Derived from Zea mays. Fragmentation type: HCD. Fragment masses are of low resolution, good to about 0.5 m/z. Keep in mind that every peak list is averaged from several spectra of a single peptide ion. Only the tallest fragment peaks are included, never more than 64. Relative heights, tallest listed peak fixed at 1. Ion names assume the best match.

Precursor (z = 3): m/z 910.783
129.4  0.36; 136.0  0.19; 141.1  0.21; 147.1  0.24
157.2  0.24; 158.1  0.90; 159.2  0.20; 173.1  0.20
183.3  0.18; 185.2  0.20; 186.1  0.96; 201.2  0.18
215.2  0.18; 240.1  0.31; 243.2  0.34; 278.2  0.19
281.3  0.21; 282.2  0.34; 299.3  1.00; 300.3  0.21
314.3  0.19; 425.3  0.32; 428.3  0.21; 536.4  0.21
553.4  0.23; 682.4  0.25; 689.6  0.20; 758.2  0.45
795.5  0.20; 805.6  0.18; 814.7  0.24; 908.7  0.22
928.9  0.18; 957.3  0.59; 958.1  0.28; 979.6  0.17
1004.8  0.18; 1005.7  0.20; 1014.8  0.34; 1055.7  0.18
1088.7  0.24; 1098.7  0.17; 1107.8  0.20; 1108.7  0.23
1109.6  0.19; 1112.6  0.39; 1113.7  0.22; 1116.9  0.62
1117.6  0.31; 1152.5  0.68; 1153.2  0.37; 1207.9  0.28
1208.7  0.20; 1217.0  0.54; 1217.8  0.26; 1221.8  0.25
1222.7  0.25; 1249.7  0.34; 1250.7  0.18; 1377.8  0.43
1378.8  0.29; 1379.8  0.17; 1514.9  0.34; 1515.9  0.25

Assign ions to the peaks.
147.1,y1
158.1,a2
186.1,b2
278.2,y2
281.3,b3-H2O
299.3,b3
425.3,y3
428.3,b4
536.4,y4-NH3
553.4,y4
682.4,y5
689.6,y12 2+
758.2,y13 2+
795.5,y6
805.6,y14-H2O 2+ or y22-H2O 3+
814.7,y14 2+
908.7,y7
928.9,y16 2+
957.3,y17 2+
1005.7,y18-H2O 2+
1014.8,y18 2+
1055.7,y8
1107.8,y20-H2O 2+
1112.6,y9
1113.7,y9 isotope
1116.9,y20 2+
1152.5,y21 2+
1217.0,y22 2+
1249.7,y10
1250.7,y10 isotope
1377.8,y12
1378.8,y12 isotope
1514.9,y13
1515.9,y13 isotope

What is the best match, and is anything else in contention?
NAIEAGFDGVEIHGAHGFLLEQFMK
Match probability: 0.99
Close rivals: nothing close

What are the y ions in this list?
y1, y2, y3, y4, y5, y6, y7, y8, y9, y10, y12, y13, y14, y16, y17, y18, y20, y21 and y22.